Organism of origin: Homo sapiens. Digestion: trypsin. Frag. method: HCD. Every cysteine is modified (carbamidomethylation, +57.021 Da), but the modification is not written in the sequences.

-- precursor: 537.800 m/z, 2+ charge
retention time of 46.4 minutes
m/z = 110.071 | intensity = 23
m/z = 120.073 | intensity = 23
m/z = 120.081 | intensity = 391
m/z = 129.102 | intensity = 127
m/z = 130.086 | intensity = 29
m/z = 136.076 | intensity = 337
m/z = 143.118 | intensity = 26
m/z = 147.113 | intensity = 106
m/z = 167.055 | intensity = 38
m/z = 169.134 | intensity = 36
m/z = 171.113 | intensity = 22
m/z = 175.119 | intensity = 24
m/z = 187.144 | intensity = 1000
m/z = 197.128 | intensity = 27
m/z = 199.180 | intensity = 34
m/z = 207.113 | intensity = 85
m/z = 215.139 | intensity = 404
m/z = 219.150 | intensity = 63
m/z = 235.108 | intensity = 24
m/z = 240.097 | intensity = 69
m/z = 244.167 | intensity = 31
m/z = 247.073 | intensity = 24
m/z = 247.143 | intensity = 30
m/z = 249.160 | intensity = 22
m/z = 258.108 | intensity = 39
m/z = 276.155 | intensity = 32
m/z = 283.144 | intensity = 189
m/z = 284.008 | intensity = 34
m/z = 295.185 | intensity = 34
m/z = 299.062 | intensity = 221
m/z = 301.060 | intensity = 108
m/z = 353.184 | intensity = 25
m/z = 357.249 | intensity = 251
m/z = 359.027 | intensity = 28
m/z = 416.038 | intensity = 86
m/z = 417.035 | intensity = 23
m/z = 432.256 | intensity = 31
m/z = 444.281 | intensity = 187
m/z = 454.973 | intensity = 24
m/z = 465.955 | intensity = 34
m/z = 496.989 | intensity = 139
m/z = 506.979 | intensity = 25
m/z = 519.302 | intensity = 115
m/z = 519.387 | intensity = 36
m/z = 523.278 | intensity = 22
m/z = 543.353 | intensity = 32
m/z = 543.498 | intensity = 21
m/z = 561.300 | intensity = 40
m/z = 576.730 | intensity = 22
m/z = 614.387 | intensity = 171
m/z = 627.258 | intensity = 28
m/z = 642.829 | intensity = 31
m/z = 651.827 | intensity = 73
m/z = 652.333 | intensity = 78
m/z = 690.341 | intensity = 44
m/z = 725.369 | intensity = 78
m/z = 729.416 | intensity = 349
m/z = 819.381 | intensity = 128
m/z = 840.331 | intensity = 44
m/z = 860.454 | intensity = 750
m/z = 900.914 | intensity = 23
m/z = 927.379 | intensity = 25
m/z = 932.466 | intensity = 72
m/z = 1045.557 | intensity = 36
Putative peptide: TLMN(+0.98)AVSPLK (prob. 0.90)
Modifications: deamidation on N4
Chemical formula: C47H83N11O15S
Monoisotopic mass: 1073.5791 Da
Explained intensity: 52%
Bonds covered: 7 of 9
Precursor neutral mass: 1073.585 Da
Order not shown by the fragments: T1-L2, P8-L9
Assigned peaks: {"129.102": "y1-H2O+", "130.086": "y1-NH3+", "143.118": "AV-CO internal", "147.113": "y1+", "171.113": "AV internal", "187.144": "a2+", "197.128": "b2-H2O+", "215.139": "b2+", "247.073": "MN(+0.98) internal", "357.249": "y3+", "444.281": "y4+", "543.353": "y5+", "614.387": "y6+", "729.416": "y7+", "860.454": "y8+"}